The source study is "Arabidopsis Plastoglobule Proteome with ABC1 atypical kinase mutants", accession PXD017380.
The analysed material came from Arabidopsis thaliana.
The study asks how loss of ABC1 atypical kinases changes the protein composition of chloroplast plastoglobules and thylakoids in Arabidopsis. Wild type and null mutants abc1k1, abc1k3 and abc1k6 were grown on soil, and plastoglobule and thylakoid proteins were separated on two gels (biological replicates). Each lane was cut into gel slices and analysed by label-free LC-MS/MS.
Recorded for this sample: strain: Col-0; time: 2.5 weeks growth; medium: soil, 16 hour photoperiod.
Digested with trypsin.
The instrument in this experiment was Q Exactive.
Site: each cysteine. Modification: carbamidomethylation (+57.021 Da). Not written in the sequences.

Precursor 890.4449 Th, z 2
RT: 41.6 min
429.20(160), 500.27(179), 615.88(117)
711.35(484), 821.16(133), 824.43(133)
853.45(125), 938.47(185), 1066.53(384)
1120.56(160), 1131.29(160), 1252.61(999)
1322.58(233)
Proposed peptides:
#1 LAEDVWQNLPFEYR, probability 90%
Precursor mass error: +7.0 ppm
Matched peaks: y5 = 711.35; y6 = 824.43; y7 = 938.47; y8 = 1066.53; y9 = 1252.61; b4 = 429.20